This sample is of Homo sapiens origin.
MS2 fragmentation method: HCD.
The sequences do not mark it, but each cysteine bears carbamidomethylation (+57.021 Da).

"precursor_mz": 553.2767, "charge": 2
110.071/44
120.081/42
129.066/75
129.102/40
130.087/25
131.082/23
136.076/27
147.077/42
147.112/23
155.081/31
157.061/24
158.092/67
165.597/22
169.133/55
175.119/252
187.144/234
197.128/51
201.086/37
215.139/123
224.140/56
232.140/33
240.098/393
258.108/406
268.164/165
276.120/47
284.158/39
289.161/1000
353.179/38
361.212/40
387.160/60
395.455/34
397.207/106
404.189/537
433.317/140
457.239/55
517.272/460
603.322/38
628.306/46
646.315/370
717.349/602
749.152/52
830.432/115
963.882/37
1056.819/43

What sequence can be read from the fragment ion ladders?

The precursor at m/z 553.2767, charge 2+, has a neutral mass of 1104.539 Da.

y ladder (C-terminus first), start = water + proton (19.018):
y1 175.119: +156.101 = R
y2 232.140: +57.021 = G
y3 289.161: +57.021 = G
y4 404.189: +115.028 = a gap consistent with D
y5 517.272: +113.083 = L/I
y6 646.315: +129.043 = E
y7 717.349: +71.034 = A
y8 830.432: +113.083 = L/I
The last y ion falls 275.11 short of MH+, which corresponds to perhaps F + Q, or K + M(+15.99) (order unknown)

Partial sequence: {275.11}LAEL{115.028}GGR. L is written for L/I.

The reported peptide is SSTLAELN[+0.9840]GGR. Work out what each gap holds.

The gap of 275.11 is SST, calculated 275.112.
The gap of 115.028 is N[+0.9840], calculated 115.027.
Calculated mass 1104.541 Da; observed 1104.539 Da.

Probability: 99%
Identified fragments: a2 (147.08), b2-18 (157.06), y1-17 (158.09), y1 (175.12), TL-28 internal (187.14), TL-18 internal (197.13), AE internal (201.09), TL internal (215.14), y2 (232.14), b3-18 (258.11), b3 (276.12), y3 (289.16), y4-17 (387.16), y4 (404.19), y9-18^2 (457.24), y5 (517.27), y6-18 (628.31), y6 (646.32), y7 (717.35), y8 (830.43)